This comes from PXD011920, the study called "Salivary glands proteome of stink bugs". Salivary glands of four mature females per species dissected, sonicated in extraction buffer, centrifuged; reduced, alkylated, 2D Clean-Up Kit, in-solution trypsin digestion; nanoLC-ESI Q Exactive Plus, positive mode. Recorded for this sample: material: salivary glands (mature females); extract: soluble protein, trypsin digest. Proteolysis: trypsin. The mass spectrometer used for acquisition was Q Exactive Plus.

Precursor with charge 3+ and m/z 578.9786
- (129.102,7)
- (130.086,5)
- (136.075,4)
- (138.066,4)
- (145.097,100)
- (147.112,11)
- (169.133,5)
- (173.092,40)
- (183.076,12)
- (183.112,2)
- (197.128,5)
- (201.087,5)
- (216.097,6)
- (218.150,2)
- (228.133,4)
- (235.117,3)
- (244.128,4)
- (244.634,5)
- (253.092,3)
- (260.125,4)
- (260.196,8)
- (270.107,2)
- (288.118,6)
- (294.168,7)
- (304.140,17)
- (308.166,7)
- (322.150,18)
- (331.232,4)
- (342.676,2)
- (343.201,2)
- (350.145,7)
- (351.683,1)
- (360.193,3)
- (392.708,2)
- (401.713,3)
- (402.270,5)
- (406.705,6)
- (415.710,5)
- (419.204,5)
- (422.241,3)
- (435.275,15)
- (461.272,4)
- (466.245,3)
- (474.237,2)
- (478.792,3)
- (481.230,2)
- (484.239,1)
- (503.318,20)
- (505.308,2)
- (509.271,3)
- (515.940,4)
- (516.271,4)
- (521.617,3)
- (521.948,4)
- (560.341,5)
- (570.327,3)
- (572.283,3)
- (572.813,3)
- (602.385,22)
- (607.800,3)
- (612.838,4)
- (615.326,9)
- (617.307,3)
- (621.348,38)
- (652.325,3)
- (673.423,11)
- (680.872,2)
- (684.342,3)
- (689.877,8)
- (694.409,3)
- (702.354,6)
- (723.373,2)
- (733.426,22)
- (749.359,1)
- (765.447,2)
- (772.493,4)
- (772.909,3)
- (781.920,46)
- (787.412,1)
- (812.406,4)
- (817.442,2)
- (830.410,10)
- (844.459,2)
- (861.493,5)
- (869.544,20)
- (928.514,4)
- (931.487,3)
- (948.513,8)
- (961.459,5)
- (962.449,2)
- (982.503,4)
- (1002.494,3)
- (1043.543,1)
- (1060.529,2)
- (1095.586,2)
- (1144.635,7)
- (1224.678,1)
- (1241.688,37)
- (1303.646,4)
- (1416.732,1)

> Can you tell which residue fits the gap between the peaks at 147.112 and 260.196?
The observed gap, 113.084, agrees with the residue mass of leucine or isoleucine (L/I), 113.084.

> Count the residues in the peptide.
17 residues in total.

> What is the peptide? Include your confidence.
1) TAPSHPPVSQMVTAAIK, probability 99%

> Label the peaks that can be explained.
y1-H2O = 129.102 | y1-NH3 = 130.086 | a2 = 145.097 | y1 = 147.112 | PV-CO internal = 169.133 | b2 = 173.092 | PV internal = 197.128 | SQ internal = 216.097 | HP internal = 235.117 | TAA internal = 244.128 | y2 = 260.196 | PSH-H2O internal = 304.140 | PSH internal = 322.150 | y3 = 331.232 | y4 = 402.270 | PSHP internal = 419.204 | y8-H2O++ = 422.241 | y9-NH3++ = 466.245 | y5 = 503.318 | PPVSQ internal = 509.271 | y15+++ = 521.617 | y15+++ isotope = 521.948 | y6 = 602.385 | b12-H2O++ = 607.800 | y12-NH3++ = 612.838 | PSHPPV internal = 615.326 | y12++ = 621.348 | y13-H2O++ = 680.872 | y13++ = 689.877 | y7 = 733.426 | y15-H2O++ = 772.909 | y15++ = 781.920 | b8 = 787.412 | y16++ = 817.442 | y8-NH3 = 844.459 | y9-NH3 = 931.487 | y9 = 948.513 | b10 = 1002.494 | y11 = 1144.635 | y12 = 1241.688